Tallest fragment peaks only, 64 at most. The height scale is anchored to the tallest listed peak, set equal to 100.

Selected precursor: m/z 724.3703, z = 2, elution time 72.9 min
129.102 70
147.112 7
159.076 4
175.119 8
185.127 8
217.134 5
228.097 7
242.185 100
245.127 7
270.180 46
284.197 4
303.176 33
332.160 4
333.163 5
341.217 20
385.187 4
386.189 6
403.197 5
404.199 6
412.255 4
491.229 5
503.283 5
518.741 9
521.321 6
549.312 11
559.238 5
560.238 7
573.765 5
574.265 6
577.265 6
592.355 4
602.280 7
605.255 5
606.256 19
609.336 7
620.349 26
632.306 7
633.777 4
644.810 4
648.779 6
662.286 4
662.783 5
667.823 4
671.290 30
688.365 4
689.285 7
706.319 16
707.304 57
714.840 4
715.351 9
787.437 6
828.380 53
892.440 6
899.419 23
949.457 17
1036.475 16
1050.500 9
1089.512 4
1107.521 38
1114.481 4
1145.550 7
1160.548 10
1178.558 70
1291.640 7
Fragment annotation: 129.102 is a1; 147.112 is y1; 159.076 is int. GT; 185.127 is int. LA; 242.185 is a2; 270.180 is b2; 341.217 is b3; 503.283 is y5; 892.440 is y9; 949.457 is y10; 1050.500 is y11; 1089.512 is y12-H2O; 1107.521 is y12; 1160.548 is y13-H2O; 1178.558 is y13; 1291.640 is y14
Proposed peptides:
1. [Carbamidomethyl]-VLAGTGSNSTGEAVK [favoured]
Neutral mass: 1446.726 Da

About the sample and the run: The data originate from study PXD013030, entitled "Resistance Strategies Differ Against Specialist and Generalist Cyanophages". enzyme=trypsin. Fragmentation was carried out by HCD, with Q Exactive as the instrument.